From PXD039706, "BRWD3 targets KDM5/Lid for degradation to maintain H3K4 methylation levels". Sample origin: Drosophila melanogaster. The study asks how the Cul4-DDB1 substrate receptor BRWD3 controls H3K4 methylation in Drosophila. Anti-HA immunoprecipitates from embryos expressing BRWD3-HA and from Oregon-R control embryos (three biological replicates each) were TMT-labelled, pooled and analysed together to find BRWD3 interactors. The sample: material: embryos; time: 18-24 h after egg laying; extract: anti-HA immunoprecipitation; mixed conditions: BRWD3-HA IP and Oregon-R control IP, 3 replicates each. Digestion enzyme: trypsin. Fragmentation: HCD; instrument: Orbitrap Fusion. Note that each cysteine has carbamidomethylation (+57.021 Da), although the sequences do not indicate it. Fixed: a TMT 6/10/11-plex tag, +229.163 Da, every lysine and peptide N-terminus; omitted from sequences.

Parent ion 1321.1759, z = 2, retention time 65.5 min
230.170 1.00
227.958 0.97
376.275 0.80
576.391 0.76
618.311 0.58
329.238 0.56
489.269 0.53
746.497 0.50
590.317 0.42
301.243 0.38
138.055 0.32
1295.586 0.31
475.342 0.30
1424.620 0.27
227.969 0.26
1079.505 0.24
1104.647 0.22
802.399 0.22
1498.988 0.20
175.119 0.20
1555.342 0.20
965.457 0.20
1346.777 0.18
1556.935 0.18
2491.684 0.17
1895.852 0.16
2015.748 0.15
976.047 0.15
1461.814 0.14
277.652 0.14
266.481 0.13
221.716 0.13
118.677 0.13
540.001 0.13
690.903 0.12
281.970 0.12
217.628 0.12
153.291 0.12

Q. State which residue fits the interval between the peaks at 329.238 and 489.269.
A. The spacing of 160.031 matches cysteine (C) with carbamidomethylation, whose residue mass is 160.031.

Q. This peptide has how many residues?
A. 19 residues in total.

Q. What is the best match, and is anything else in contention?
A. VCEPSYNTDELETQGITVK, 0.99

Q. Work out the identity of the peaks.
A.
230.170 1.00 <tag ion>
227.958 0.97 <unassigned>
376.275 0.80 <y1>
576.391 0.76 <y3>
618.311 0.58 <b3>
329.238 0.56 <b1>
489.269 0.53 <b2>
746.497 0.50 <y5>
590.317 0.42 <a3>
301.243 0.38 <a1>
138.055 0.32 <unassigned>
1295.586 0.31 <b9>
475.342 0.30 <y2>
1424.620 0.27 <b10>
227.969 0.26 <unassigned>
1079.505 0.24 <b7>
1104.647 0.22 <y8>
802.399 0.22 <b5>
1498.988 0.20 <unassigned>
175.119 0.20 <unassigned>
1555.342 0.20 <unassigned>
965.457 0.20 <b6>
1346.777 0.18 <y10>
1556.935 0.18 <unassigned>
2491.684 0.17 <unassigned>
1895.852 0.16 <b14>
2015.748 0.15 <unassigned>
976.047 0.15 <unassigned>
1461.814 0.14 <y11>
277.652 0.14 <unassigned>
266.481 0.13 <unassigned>
221.716 0.13 <unassigned>
118.677 0.13 <unassigned>
540.001 0.13 <unassigned>
690.903 0.12 <unassigned>
281.970 0.12 <unassigned>
217.628 0.12 <unassigned>
153.291 0.12 <unassigned>

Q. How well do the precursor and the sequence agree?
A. The error is +0.5 ppm, given a calculated m/z of 1321.1752.

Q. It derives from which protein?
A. PRL-1 phosphatase (PRL-1, O61722), residues 53 to 71.

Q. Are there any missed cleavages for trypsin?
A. None present.

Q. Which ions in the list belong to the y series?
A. y1, y2, y3, y5, y8, y10 and y11.